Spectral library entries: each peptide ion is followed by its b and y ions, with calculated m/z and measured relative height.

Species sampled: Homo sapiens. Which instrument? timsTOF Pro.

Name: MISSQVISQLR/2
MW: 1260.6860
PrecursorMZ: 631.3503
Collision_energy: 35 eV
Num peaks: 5
503.294 83 y4+
616.378 100 y5+
715.446 62 y6+
930.537 82 y8+
1017.569 100 y9+

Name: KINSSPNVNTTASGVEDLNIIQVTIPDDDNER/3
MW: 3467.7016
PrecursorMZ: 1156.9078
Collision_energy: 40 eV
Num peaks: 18
356.229 43 b3+
418.204 59 y3+
707.844 65 y12++
763.285 19 y6+
840.457 49 b8+
860.338 100 y7+
914.458 37 b18++
973.422 26 y8+
1028.021 40 b20++
1055.548 20 b10+
1074.470 74 y9+
1078.029 30 y19++
1084.563 33 b21++
1148.593 37 b22++
1198.127 45 b23++
1301.597 38 y11+
1305.193 46 b25++
1414.681 31 y12+

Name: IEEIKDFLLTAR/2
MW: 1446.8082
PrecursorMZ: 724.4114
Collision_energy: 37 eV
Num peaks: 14
243.134 86 b2+
347.204 100 y3+
372.177 64 b3+
460.288 86 y4+
485.261 66 b4+
573.372 53 y5+
720.440 66 y6+
728.383 61 b6+
835.467 99 y7+
875.451 48 b7+
963.562 84 y8+
988.535 45 b8+
1076.646 70 y9+
1205.689 40 y10+